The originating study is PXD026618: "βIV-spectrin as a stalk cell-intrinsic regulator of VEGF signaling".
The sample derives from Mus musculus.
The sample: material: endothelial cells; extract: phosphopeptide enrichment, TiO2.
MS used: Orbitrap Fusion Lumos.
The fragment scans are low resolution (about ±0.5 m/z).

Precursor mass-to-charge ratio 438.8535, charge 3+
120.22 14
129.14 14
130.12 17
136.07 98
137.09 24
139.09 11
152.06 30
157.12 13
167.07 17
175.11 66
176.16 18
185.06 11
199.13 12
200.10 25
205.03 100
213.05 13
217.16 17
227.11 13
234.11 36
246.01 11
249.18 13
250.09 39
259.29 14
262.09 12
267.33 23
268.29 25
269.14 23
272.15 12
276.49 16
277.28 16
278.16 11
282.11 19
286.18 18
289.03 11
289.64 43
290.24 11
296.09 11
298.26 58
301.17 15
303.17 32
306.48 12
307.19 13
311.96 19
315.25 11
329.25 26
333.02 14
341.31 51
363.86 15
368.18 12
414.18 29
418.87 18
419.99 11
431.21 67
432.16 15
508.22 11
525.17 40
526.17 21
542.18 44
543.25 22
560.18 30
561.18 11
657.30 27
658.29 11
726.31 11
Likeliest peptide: NFTQS(ph)PEQQR (85%); else NFT(ph)QSPEQQR (15%)
The peaks do not settle the modification site.
PTMs: phosphorylation on S5; Chemical formula: C51H80N17O22P; Error: -1.1 ppm; Share of listed intensity explained: 25%; Species: Mus musculus; Measured neutral mass: 1313.539 Da; Stretches of unproven order: N1-F2, T3-S5
Fragment ions (first sequence): 157.12 = y1-H2O, 175.11 = y1, 234.11 = a2, 262.09 = b2, 303.17 = y2, 329.25 = y5 2+ or b6-H3PO4 2+, 414.18 = y3-NH3, 431.21 = y3, 432.16 = y3 isotope, 560.18 = y4, 561.18 = y4 isotope, 657.30 = y5, 726.31 = y6-H3PO4